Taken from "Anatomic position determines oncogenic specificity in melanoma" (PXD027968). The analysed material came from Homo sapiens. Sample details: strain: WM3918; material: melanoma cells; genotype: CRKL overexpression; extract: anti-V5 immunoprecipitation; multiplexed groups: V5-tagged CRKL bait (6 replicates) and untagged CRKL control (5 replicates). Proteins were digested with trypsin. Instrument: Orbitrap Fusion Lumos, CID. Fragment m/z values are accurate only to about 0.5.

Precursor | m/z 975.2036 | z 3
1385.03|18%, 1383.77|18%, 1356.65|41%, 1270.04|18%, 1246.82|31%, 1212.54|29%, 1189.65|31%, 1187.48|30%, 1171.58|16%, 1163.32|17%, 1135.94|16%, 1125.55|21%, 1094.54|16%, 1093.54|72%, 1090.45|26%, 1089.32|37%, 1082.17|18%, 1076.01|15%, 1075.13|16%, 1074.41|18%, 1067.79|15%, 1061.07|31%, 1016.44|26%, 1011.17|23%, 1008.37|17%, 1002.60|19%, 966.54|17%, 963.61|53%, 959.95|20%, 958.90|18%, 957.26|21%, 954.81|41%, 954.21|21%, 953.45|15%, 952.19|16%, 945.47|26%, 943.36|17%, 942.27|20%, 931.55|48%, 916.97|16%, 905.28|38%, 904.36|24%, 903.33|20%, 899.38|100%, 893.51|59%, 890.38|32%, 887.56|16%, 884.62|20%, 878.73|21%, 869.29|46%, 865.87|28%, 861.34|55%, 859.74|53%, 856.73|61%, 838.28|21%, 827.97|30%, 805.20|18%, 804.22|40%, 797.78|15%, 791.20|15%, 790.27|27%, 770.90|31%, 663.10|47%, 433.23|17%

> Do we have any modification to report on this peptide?
Yes, the peptide has a TMT 6/10/11-plex tag on the N-terminus and a TMT 6/10/11-plex tag on K23.

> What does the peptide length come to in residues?
23 amino acid residues.

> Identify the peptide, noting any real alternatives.
[TMT6plex]-FLNADVQGIHSENGPVLVEELGK[TMT6plex]
How sure: 99%
Alternative assignments: -

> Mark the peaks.
856.73 → b14++
663.10 → b10++
869.29 → y14++
954.81 → b16++
804.22 → y5+
905.28 → b15++
770.90 → b12++
1061.07 → b18++
1189.65 → b20++
827.97 → b13++
1187.48 → b9+
1212.54 → y9+
790.27 → b5+
1016.44 → y7+
1011.17 → b17++
1125.55 → y19++ or b19++
903.33 → y6+
1383.77 → y11+
1074.41 → b8+
805.20 → y5+ M+1
433.23 → y2+
1067.79 → y18++
791.20 → b5+ M+1